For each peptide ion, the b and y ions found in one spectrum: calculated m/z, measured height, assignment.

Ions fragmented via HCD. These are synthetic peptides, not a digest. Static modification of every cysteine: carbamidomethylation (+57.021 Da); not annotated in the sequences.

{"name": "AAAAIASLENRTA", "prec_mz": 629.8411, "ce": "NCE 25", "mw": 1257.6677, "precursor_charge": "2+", "x": [143.081, 191.103, 214.119, 285.156, 347.204, 352.190, 395.706, 398.240, 431.225, 461.247, 469.277, 487.767, 523.285, 534.793, 556.309, 558.804, 585.317, 590.289, 594.323, 669.393, 703.373, 790.405, 798.436, 861.442, 912.479, 974.527, 1045.564, 1068.580, 1116.601], "i": [13, 6, 44, 100, 4, 1, 1, 51, 1, 16, 20, 4, 2, 4, 6, 3, 3, 28, 1, 2, 15, 48, 1, 79, 1, 23, 7, 2, 3], "ann": ["b2", "y2", "b3", "b4", "y3", "y6^2", "y7^2", "b5", "y8^2", "y4", "b6", "y9^2", "y10^2", "b11^2", "b7", "y11^2", "b12^2", "y5", "y12^2", "b8", "y6", "y7", "b9", "y8", "b10", "y9", "y10", "b11", "y11"]}

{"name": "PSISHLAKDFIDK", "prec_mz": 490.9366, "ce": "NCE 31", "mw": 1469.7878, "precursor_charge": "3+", "x": [147.113, 185.092, 261.637, 262.140, 318.179, 418.729, 475.259, 475.271, 522.267, 543.801, 548.793, 587.317, 635.351, 637.319, 643.859, 662.848, 687.375, 706.388, 765.414, 836.451, 949.535], "i": [50, 16, 10, 24, 12, 6, 14, 14, 24, 17, 7, 35, 11, 17, 29, 9, 100, 14, 20, 27, 13], "ann": ["y1", "b2", "b5^2", "y2", "b6^2", "y7^2", "b9^2", "y8^2", "b5", "y9^2", "b10^2", "y10^2", "b6", "y5", "y11^2", "b12^2", "y12^2", "b7", "y6", "y7", "y8"]}

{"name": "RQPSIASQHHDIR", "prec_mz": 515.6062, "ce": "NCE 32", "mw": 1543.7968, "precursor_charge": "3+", "x": [175.119, 270.648, 285.167, 288.203, 339.178, 370.706, 403.230, 469.252, 540.289, 582.336, 629.308, 653.373, 677.348, 868.464, 892.438, 1005.522], "i": [21, 13, 4, 100, 14, 5, 9, 6, 35, 12, 82, 14, 23, 26, 4, 10], "ann": ["y1", "y4^2", "b2", "y2", "y5^2", "b7^2", "y3", "b4", "y4", "b5", "b11^2", "b6", "y5", "b8", "y7", "b9"]}

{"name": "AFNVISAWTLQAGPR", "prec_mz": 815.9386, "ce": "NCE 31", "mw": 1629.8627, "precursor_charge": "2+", "x": [175.119, 219.113, 272.172, 329.193, 333.156, 400.230, 432.224, 528.289, 545.308, 632.340, 641.373, 703.377, 742.421, 889.457, 928.500, 990.504, 999.537, 1086.569, 1199.653, 1298.722, 1412.765], "i": [2, 16, 4, 9, 60, 9, 31, 11, 5, 2, 12, 1, 25, 1, 45, 1, 28, 100, 62, 8, 3], "ann": ["y1", "b2", "y2", "y3", "b3", "y4", "b4", "y5", "b5", "b6", "y6", "b7", "y7", "b8", "y8", "b9", "y9", "y10", "y11", "y12", "y13"]}

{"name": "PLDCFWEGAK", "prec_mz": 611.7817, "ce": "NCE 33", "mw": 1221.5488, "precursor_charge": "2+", "x": [147.113, 211.144, 218.150, 275.171, 326.171, 404.214, 486.202, 590.293, 633.270, 737.362, 897.392, 1012.419, 1125.503], "i": [58, 62, 10, 57, 37, 45, 10, 34, 9, 27, 34, 100, 56], "ann": ["y1", "b2", "y2", "y3", "b3", "y4", "b4", "y5", "b5", "y6", "y7", "y8", "y9"]}

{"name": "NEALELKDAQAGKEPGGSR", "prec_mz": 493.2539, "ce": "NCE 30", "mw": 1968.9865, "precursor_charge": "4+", "x": [175.119, 237.127, 244.093, 315.130, 376.194, 428.214, 429.725, 471.920, 473.247, 492.753, 493.754, 514.934, 529.273, 552.629, 576.308, 586.786, 602.289, 619.322, 650.834, 707.376, 771.897, 787.406], "i": [11, 9, 12, 6, 5, 4, 9, 14, 38, 100, 75, 11, 8, 32, 32, 10, 11, 7, 8, 9, 9, 7], "ann": ["y1", "y5^2", "b2", "b3", "y4", "b4", "y9^2", "y14^3", "y5", "b9^2", "y10^2", "y15^3", "y11^2", "y16^3", "y17^3", "y12^2", "y6", "y18^3", "y13^2", "y14^2", "y15^2", "y8"]}

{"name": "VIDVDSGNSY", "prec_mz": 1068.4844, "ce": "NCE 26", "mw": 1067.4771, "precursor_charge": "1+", "x": [182.081, 213.160, 269.113, 328.187, 383.156, 427.255, 440.178, 527.210, 542.282, 629.314, 642.237, 686.336, 741.305, 800.378, 856.332, 887.411, 969.416], "i": [1, 29, 6, 100, 9, 39, 6, 44, 68, 38, 49, 26, 19, 45, 16, 63, 3], "ann": ["y1", "b2", "y2", "b3", "y3", "b4", "y4", "y5", "b5", "b6", "y6", "b7", "y7", "b8", "y8", "b9", "y9"]}

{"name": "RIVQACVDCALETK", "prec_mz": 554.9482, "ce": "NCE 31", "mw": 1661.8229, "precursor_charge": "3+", "x": [147.113, 248.160, 249.163, 270.192, 284.682, 361.181, 364.697, 369.261, 377.203, 418.695, 490.287, 497.319, 561.324, 568.357, 721.355, 728.387, 827.456, 836.382, 935.450, 942.483, 1095.481, 1166.518, 1173.550], "i": [16, 27, 31, 7, 25, 3, 7, 28, 18, 4, 25, 64, 27, 88, 36, 72, 11, 100, 46, 10, 10, 5, 5], "ann": ["y1", "y2", "b4^2", "b2", "b5^2", "y6^2", "b6^2", "b3", "y3", "y7^2", "y4", "b4", "y5", "b5", "y6", "b6", "b7", "y7", "y8", "b8", "y9", "y10", "b10"]}

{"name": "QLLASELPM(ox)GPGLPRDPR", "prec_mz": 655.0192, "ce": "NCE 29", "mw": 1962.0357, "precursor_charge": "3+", "x": [175.119, 242.150, 272.172, 355.234, 426.271, 604.814, 642.346, 661.356, 725.877, 769.393, 804.912, 846.443, 861.454, 1450.747], "i": [2, 9, 100, 6, 1, 9, 1, 4, 4, 12, 12, 1, 13, 7], "ann": ["y1", "b2", "y2", "b3", "b4", "y11^2", "b6", "y12^2", "y13^2", "y14^2", "y15^2", "b16^2", "y16^2", "y13"]}

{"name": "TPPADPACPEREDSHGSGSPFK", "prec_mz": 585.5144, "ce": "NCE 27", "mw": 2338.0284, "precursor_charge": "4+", "x": [147.113, 199.108, 452.220, 579.277, 619.944, 658.287, 679.341, 681.966, 714.317, 746.668, 765.353, 845.368, 929.413, 986.926, 1022.445], "i": [11, 14, 11, 3, 26, 9, 8, 3, 100, 6, 6, 4, 28, 12, 7], "ann": ["y1", "b2", "y9^2", "b6", "y17^3", "y18^3", "y7", "y19^3", "y20^3", "y21^3", "y14^2", "y15^2", "y17^2", "y18^2", "y19^2"]}

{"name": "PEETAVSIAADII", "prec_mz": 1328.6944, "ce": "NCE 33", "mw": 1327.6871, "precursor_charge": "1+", "x": [227.103, 356.145, 457.193, 528.230, 627.298, 714.330, 827.415, 898.452, 1084.516], "i": [41, 100, 39, 71, 46, 28, 3, 4, 9], "ann": ["b2", "b3", "b4", "b5", "b6", "b7", "b8", "b9", "b11"]}